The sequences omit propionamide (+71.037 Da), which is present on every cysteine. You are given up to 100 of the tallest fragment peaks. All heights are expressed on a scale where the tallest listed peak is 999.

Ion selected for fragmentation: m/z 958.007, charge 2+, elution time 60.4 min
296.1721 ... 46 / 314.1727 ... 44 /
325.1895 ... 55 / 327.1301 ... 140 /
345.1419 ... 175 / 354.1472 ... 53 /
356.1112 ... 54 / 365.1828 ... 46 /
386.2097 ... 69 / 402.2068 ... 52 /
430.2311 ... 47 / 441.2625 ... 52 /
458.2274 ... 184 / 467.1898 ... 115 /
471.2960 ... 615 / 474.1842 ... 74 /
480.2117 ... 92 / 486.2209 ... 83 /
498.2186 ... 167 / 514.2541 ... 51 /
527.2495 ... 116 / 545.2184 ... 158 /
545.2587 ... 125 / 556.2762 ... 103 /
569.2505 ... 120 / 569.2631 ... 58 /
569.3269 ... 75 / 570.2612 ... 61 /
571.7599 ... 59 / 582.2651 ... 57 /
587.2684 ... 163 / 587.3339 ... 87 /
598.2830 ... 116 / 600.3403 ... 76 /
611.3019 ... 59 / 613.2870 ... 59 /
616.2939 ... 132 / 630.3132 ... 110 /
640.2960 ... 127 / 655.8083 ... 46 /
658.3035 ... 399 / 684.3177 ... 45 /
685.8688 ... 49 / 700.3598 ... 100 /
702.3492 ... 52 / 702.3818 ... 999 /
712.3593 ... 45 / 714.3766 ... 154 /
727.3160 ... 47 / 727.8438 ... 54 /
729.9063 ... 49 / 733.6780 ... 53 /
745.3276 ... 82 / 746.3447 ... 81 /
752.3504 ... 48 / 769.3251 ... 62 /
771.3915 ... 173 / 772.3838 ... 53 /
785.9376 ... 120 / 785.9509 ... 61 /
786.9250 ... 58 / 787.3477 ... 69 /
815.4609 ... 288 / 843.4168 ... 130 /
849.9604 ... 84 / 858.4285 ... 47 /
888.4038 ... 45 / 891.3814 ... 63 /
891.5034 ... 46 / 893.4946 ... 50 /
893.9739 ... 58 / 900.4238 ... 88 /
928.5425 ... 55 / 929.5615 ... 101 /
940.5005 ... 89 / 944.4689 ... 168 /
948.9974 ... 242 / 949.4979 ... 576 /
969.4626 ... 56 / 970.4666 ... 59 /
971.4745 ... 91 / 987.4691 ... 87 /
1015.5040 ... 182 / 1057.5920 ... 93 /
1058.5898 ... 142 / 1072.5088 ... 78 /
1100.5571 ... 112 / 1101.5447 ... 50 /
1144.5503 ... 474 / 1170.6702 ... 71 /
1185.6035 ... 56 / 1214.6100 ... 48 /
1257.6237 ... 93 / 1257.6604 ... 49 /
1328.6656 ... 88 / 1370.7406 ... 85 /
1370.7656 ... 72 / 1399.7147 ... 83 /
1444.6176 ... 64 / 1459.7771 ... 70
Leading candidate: ESQISAEIELLPTNDKK (99%)
Mods: none
Elemental formula: C82H139N21O31
Calculated mass: 1913.9946 Da
Explained intensity: 39%
Source protein: AP-2 complex subunit mu (AP2M1, Q96CW1)
Location: 363-379
Observed mass: 1913.999 Da
Order not fixed by the main ion series: P12-K17
Peak annotations:
y6 702.3818
precursor-NH3++ 949.4979
y7 815.4609
precursor-H2O++ 948.9974
b4 458.2274
b3 345.1419
b3-H2O 327.1301
b6 616.2939
b5 545.2587
y14++ 785.9376
b6-H2O 598.2830
b5-H2O 527.2495
b10 1100.5571
int PTNDK 556.2762
y9 1057.5920
b9 987.4691
y12 1370.7406
y15++ 849.9604
b7 745.3276
y10 1170.6702
b9-H2O isotope 970.4666
b9-H2O 969.4626
y8 928.5425
y16++ 893.4946
y12++ 685.8688
b8 858.4285
a4 430.2311
b7-H2O 727.3160
int AEI 314.1727

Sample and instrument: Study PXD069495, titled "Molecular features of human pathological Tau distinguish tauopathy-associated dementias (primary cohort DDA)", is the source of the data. The material is from Homo sapiens. The sample: material: cerebral cortex; clinical group: chronic traumatic encephalopathy; extract: sarkosyl-insoluble fraction. Protease for the digest: trypsin. MS instrument: timsTOF Pro.